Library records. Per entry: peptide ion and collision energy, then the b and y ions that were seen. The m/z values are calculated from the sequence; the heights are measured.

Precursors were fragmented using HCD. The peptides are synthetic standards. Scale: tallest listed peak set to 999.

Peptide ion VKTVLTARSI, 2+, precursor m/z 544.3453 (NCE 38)
132.102 9 y1
219.134 17 y2
228.171 265 b2
271.189 10 b5²⁺
329.218 103 b3
330.706 2 y6²⁺
375.235 26 y3
380.240 2 y7²⁺
428.287 15 b4
446.272 71 y4
478.798 11 b9²⁺
494.811 84 y9²⁺
547.320 295 y5
660.404 416 y6
759.472 379 y7
860.520 999 y8
988.615 29 y9

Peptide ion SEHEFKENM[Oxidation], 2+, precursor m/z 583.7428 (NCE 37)
166.053 999 y1
217.082 275 b2
280.096 103 y2
354.141 446 b3
444.198 68 b7²⁺
475.705 175 y7²⁺
483.183 330 b4
537.234 96 y4
630.252 159 b5
684.302 183 y5
813.345 122 y6
887.389 83 b7
950.404 69 y7

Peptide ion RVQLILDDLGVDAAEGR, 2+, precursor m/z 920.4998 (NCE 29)
175.119 213 y1
232.140 334 y2
444.233 142 y9²⁺
503.257 999 y5
610.404 97 b5
723.488 88 b6
774.374 66 y8
838.515 499 b7
842.449 104 y16²⁺
887.458 726 y9
953.541 672 b8
1002.485 593 y10
1222.715 77 b11
1230.596 141 y12
1337.742 590 b12
1608.859 145 b15
1683.891 84 y16

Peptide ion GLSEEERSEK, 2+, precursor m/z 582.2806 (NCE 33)
147.113 250 y1
171.113 516 b2
497.228 999 y8²⁺
648.331 197 y5
777.374 483 y6
906.416 314 y7
993.448 940 y8

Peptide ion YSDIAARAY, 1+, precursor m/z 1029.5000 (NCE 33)
182.081 15 y1
251.103 20 b2
253.118 24 y2
366.130 295 b3
409.219 63 y3
479.214 80 b4
480.257 41 y4
550.251 101 b5
551.294 69 y5
621.288 43 b6
664.378 999 y6
777.389 287 b7
779.405 76 y7
848.426 84 b8
866.437 388 y8